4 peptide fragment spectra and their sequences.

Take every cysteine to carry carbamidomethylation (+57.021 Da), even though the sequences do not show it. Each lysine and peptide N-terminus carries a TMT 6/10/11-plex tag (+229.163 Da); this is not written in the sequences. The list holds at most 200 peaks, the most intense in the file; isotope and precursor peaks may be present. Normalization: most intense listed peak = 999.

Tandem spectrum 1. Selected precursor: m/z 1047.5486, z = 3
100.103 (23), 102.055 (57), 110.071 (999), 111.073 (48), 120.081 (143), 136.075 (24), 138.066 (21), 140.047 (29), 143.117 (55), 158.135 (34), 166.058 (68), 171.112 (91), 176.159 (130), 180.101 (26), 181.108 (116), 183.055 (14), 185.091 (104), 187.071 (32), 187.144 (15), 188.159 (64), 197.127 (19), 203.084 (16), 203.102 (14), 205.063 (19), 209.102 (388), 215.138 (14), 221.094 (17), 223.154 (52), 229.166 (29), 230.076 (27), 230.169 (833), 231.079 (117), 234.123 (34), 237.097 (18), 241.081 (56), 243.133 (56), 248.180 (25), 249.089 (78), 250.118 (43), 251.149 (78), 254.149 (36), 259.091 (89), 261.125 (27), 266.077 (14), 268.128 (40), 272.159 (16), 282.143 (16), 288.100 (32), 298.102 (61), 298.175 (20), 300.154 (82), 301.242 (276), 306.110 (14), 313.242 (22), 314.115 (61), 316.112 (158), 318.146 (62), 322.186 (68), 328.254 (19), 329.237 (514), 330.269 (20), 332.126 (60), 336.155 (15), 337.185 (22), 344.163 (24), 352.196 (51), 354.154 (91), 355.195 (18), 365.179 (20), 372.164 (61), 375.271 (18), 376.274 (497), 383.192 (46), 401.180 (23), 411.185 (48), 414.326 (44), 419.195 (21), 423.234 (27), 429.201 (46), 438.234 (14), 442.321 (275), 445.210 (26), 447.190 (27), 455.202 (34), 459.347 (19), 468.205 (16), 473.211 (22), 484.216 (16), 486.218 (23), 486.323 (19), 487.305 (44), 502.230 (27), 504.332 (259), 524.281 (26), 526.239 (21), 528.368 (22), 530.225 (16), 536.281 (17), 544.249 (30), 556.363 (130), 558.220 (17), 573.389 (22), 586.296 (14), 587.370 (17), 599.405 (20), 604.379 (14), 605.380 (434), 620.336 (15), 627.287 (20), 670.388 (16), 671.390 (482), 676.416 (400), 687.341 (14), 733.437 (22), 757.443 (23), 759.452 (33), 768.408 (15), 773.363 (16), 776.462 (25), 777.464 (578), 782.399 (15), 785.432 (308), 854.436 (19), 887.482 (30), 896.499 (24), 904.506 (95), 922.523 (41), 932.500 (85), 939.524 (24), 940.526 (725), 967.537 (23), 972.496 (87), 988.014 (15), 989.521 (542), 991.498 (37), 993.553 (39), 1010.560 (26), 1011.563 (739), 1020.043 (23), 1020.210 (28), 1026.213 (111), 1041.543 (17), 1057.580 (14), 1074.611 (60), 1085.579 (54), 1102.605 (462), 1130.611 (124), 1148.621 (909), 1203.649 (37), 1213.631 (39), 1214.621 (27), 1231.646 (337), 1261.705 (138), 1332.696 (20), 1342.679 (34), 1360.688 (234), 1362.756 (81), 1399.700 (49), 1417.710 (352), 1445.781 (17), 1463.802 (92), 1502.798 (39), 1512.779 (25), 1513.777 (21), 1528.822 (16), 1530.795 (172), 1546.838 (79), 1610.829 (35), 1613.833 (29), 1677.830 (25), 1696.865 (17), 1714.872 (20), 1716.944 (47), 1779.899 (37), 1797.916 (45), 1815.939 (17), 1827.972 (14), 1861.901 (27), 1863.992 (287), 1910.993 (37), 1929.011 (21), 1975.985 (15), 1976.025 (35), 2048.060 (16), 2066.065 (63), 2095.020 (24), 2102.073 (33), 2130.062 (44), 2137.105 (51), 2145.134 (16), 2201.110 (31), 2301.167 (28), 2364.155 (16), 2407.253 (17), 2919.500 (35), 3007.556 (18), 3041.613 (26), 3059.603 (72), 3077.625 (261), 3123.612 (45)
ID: VINDNFGLEEGLM(ox)TTIHAYTATQK
Reliability: 0.99
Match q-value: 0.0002; Residues whose order the peaks leave open: none
Peak assignments: E immonium (102.055), H immonium (110.071), H immonium 13C (111.073), F immonium (120.081), Y immonium (136.075), GL-CO internal (143.117), GL internal (171.112), HA-CO internal (181.108), TT-H2O internal (185.091), EG internal (187.071), TI-CO internal (187.144), TI-H2O internal (197.127), TT internal (203.102), HA internal (209.102), TI internal (215.138), M(ox)T-CO internal (221.094), IH-CO internal (223.154), ND internal (230.076), intact tag (230.169), M(ox)T-H2O internal (231.079), EE-H2O internal (241.081), LE internal (243.133), M(ox)T internal (249.089), IH internal (251.149), EE internal (259.091), LM(ox) internal (261.125), GLE-H2O internal (282.143), EEG-H2O internal (298.102), GLE internal (300.154), a1+ (301.242), EEG internal (316.112), GLM(ox) internal (318.146), IHA internal (322.186), b1+ (329.237), AYT internal (336.155), TIH internal (352.196), HAY internal (372.164), y1+ (376.274), a2+ (414.326), GLM(ox)T internal (419.195), TIHA internal (423.234), b2+ (442.321), EGLM(ox) internal (447.190), HAYT internal (473.211), y2-H2O+ (486.323), y2-NH3+ (487.305), y2+ (504.332), a3+ (528.368), b3+ (556.363), y3-H2O+ (587.370), y3+ (605.380), b4+ (671.390), y4+ (676.416), a5+ (757.443), y5-H2O+ (759.452), b5-NH3+ (768.408), y5+ (777.464), b5+ (785.432), a6+ (904.506), y6-H2O+ (922.523), b6+ (932.500), y6+ (940.526), b7-NH3+ (972.496), b7+ (989.521), y7-H2O+ (993.553), y7+ (1011.563), p-CH4SO+++ (1026.213), p-H2O+++ (1041.543), a8+ (1074.611), b8-NH3+ (1085.579), b8+ (1102.605), y8-H2O+ (1130.611), y8+ (1148.621), a9+ (1203.649), b9-H2O+ (1213.631), b9+ (1231.646), y9+ (1261.705), a10+ (1332.696), b10-H2O+ (1342.679), b10+ (1360.688), y10+ (1362.756), b11-H2O+ (1399.700), b11+ (1417.710), y11-H2O+ (1445.781), y11+ (1463.802), a12+ (1502.798), b12-H2O+ (1512.779), b12-H2O+ 13C (1513.777), b12+ (1530.795), y12-CH4SO+ (1546.838), y12+ (1610.829), b13-CH4SO+ (1613.833), b13+ (1677.830), b14-CH4SO+ (1714.872), y14-CH4SO+ (1716.944), b15-H2O+ (1861.901), b16-CH4SO+ (1929.011), b16-NH3+ (1975.985), b17-CH4SO+ (2066.065), a17+ (2102.073), b17+ (2130.062), b18-CH4SO+ (2137.105), y18-CH4SO+ (2145.134), b18+ (2201.110), b19+ (2364.155)

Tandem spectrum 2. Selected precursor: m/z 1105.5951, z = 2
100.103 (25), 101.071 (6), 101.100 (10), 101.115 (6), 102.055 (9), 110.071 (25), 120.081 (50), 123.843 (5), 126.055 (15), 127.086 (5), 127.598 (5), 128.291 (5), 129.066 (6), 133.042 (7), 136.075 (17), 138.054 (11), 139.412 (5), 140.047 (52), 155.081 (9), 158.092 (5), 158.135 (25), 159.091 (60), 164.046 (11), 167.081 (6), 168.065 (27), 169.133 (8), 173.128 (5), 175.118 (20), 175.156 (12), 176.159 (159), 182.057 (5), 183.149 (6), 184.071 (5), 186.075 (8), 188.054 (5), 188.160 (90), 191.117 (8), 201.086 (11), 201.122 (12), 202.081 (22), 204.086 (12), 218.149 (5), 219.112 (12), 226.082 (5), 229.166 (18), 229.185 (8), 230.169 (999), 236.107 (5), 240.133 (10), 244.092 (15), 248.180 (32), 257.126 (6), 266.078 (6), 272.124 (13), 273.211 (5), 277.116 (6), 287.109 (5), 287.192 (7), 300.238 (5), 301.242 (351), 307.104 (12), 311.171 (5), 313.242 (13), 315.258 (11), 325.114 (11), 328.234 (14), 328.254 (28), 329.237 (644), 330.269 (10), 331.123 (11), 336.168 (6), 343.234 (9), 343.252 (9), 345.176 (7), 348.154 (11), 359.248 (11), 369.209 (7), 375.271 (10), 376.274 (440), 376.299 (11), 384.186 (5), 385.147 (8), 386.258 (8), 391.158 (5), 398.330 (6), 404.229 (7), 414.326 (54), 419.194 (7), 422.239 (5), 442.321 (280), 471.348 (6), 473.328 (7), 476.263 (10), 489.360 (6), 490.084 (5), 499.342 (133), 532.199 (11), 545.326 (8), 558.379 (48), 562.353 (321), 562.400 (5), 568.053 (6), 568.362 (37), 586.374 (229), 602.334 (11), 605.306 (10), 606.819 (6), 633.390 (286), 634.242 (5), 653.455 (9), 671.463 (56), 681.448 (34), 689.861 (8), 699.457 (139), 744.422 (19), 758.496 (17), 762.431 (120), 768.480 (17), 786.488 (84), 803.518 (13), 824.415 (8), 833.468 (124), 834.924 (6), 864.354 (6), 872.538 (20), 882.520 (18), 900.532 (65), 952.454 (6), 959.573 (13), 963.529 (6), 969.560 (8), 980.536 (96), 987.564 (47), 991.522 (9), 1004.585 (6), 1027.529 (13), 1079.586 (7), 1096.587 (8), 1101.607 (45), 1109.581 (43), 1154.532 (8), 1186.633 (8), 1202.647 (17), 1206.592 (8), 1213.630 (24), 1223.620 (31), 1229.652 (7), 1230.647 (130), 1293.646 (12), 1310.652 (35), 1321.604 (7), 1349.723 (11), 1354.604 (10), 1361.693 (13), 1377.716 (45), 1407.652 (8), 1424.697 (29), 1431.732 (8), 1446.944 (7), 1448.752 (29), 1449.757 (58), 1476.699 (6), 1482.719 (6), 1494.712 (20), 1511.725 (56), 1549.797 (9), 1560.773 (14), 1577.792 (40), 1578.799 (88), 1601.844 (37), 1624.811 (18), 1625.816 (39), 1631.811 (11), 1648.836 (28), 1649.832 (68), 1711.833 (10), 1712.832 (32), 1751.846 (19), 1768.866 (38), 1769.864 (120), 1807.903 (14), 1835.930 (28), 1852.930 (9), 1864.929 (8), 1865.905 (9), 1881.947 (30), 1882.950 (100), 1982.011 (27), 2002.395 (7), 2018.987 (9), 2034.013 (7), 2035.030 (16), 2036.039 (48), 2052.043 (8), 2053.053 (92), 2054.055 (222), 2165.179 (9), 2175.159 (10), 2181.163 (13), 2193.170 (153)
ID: VIGSLSNSNEFAEAWK
Reliability: 0.99
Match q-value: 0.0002; Residues whose order the peaks leave open: none
Peak assignments: E immonium (102.055), F immonium (120.081), W immonium (159.091), SL-CO internal (173.128), SN-H2O internal (184.071), FA-CO internal (191.117), AE internal (201.086), SL internal (201.122), SN internal (202.081), FA internal (219.112), NE-H2O internal (226.082), intact tag (230.169), NE internal (244.092), AEA internal (272.124), EF internal (277.116), a1+ (301.242), b1+ (329.237), SNE internal (331.123), GSLS internal (345.176), EFA internal (348.154), y1-NH3+ (359.248), y1+ (376.274), NEF internal (391.158), a2+ (414.326), b2+ (442.321), a3+ (471.348), b3+ (499.342), y2-NH3+ (545.326), a4+ (558.379), y2+ (562.353), b4-H2O+ (568.362), b4+ (586.374), y3+ (633.390), a5+ (671.463), b5-H2O+ (681.448), b5+ (699.457), y4-H2O+ (744.422), a6+ (758.496), y4+ (762.431), b6-H2O+ (768.480), b6+ (786.488), y5+ (833.468), a7+ (872.538), b7-H2O+ (882.520), b7+ (900.532), a8+ (959.573), b8-H2O+ (969.560), y6+ (980.536), b8+ (987.564), p-H2O++ (1096.587), b9+ (1101.607), y7+ (1109.581), a10+ (1202.647), y8-NH3+ (1206.592), b10-NH3+ (1213.630), y8+ (1223.620), b10+ (1230.647), y9+ (1310.652), a11+ (1349.723), b11+ (1377.716), y10+ (1424.697), b12-NH3+ (1431.732), b12+ (1448.752), y11-NH3+ (1494.712), y11+ (1511.725), a13+ (1549.797), b13-NH3+ (1560.773), b13+ (1577.792), y12+ (1624.811), b14-NH3+ (1631.811), b14+ (1648.836), y13+ (1711.833), y14-NH3+ (1751.846), y14+ (1768.866), y15-NH3+ (1864.929), y15+ (1881.947)

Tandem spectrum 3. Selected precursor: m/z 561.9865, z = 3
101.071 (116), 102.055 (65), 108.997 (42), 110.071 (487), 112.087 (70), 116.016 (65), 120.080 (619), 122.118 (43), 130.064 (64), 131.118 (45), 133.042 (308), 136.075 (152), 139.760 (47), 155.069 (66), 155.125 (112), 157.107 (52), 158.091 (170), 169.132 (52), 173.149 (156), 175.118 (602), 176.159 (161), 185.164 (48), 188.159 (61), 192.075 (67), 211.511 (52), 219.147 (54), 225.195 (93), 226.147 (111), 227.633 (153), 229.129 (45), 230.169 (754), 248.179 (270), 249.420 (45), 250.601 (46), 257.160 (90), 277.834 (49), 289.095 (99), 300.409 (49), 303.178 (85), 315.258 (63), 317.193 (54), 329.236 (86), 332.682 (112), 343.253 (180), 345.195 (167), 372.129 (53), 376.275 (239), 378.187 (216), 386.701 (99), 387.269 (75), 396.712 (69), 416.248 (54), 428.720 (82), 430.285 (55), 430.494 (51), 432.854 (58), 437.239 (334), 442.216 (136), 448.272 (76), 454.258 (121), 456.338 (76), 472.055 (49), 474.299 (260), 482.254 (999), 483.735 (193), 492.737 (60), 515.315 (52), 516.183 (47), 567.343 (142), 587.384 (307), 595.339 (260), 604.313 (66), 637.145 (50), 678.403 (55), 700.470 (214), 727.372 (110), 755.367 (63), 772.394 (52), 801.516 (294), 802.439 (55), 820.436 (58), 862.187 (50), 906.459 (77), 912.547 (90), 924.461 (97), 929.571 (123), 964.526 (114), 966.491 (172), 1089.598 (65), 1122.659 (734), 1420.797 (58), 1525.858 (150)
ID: DHLCQTLLSLVR
Reliability: 0.99
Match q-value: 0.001; Residues whose order the peaks leave open: L10-V11
Peak assignments: Q immonium (101.071), H immonium (110.071), R-NH3 immonium (112.087), C(cam) immonium (133.042), y1-H2O+ (157.107), y1-NH3+ (158.091), y1+ (175.118), intact tag (230.169), y2-NH3+ (257.160), b1+ (345.195), b4++ (378.187), y3+ (387.269), b5++ (442.216), a2+ (454.258), y4+ (474.299), b2+ (482.254), b6-H2O++ (483.735), b6++ (492.737), a3+ (567.343), y5+ (587.384), b3+ (595.339), y6+ (700.470), a4+ (727.372), b4+ (755.367), y7+ (801.516), y8-NH3+ (912.547), y8+ (929.571), y9+ (1089.598)

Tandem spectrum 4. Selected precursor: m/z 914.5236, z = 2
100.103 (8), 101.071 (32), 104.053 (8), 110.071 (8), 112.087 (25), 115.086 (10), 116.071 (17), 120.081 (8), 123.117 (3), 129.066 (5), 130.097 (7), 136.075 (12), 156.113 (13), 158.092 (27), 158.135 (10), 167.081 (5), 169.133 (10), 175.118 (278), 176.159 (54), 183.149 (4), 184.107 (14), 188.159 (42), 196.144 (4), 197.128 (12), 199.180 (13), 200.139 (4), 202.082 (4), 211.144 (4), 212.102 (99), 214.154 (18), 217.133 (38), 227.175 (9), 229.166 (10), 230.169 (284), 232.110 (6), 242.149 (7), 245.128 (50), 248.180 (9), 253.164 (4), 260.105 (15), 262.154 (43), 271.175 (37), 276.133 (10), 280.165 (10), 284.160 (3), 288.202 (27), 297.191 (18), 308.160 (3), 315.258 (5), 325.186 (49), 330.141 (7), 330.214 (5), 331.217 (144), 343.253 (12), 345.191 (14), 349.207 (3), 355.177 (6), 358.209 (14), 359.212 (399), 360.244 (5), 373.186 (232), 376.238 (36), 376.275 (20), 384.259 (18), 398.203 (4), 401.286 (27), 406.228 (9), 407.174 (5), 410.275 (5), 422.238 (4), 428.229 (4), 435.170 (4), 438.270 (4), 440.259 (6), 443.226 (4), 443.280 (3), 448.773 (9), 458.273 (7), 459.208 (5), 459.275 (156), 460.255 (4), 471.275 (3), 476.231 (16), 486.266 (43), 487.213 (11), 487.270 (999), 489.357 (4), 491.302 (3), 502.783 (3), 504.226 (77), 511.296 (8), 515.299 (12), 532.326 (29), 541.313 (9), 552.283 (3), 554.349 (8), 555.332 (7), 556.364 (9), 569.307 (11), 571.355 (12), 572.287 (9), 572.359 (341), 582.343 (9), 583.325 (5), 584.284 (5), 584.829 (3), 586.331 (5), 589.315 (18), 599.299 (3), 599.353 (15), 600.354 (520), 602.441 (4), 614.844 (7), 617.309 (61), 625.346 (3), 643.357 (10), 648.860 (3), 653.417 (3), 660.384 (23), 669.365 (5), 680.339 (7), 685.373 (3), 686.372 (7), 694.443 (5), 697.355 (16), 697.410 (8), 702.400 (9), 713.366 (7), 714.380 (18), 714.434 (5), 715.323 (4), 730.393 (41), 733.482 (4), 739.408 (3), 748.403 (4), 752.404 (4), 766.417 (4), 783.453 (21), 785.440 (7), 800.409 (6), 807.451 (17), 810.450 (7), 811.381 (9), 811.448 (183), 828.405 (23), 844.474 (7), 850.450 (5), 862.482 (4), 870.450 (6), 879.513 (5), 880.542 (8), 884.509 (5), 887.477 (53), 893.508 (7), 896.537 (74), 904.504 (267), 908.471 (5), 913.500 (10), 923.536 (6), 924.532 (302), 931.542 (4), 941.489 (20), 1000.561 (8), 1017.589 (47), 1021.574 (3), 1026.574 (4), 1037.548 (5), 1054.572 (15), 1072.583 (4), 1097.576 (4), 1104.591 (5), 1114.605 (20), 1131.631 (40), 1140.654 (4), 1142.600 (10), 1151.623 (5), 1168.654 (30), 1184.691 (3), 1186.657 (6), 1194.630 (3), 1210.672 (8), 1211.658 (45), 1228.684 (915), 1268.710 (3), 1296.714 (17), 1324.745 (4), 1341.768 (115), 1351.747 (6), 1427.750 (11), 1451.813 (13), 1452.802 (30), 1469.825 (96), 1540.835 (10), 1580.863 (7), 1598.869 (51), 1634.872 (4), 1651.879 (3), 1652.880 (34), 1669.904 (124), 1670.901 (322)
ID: EQIPNIPFQMLLR
Reliability: 0.99
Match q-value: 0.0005; Residues whose order the peaks leave open: none
Peak assignments: Q immonium (101.071), M immonium (104.053), R-NH3 immonium (112.087), F immonium (120.081), y1-NH3+ (158.092), y1+ (175.118), IP-CO internal (183.149), PN-CO internal (184.107), LL-CO internal (199.180), IP internal (211.144), PN internal (212.102), QI-CO internal (214.154), PF-CO internal (217.133), LL internal (227.175), intact tag (230.169), QM-CO internal (232.110), QI internal (242.149), PF internal (245.128), QM internal (260.105), y2-NH3+ (271.175), FQ internal (276.133), y2+ (288.202), IPN internal (325.186), a1+ (331.217), IPF internal (358.209), b1+ (359.212), PFQ internal (373.186), y3-NH3+ (384.259), y3+ (401.286), FQM internal (407.174), PNIP internal (422.238), IPNI internal (438.270), a2+ (459.275), IPFQ internal (486.266), b2+ (487.270), PFQM internal (504.226), y4-NH3+ (515.299), y4+ (532.326), PNIPF internal (569.307), a3+ (572.359), b3-H2O+ (582.343), b3-NH3+ (583.325), b3+ (600.354), y10++ (614.844), PFQML internal (617.309), y5-NH3+ (643.357), y5+ (660.384), b4+ (697.410), PFQMLL internal (730.393), a5+ (783.453), y6+ (807.451), b5+ (811.448), y7-NH3+ (887.477), a6+ (896.537), y7+ (904.504), b6+ (924.532), y8-NH3+ (1000.561), y8+ (1017.589), y9-NH3+ (1114.605), y9+ (1131.631), a8+ (1140.654), b8-NH3+ (1151.623), b8+ (1168.654), y10-NH3+ (1211.658), y10+ (1228.684), a9+ (1268.710), b9+ (1296.714), y11-NH3+ (1324.745), y11+ (1341.768), b10+ (1427.750), y12-NH3+ (1452.802), y12+ (1469.825), b11+ (1540.835)

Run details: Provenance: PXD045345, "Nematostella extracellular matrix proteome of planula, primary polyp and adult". Source species: Nematostella vectensis. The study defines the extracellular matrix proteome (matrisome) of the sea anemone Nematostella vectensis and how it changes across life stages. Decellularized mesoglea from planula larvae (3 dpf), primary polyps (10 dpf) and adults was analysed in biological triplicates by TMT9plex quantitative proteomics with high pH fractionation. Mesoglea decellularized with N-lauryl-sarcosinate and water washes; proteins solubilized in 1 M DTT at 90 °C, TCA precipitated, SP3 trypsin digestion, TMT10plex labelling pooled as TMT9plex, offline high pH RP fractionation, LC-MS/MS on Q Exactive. Peptides were produced with trypsin as the protease. The instrument was Q Exactive.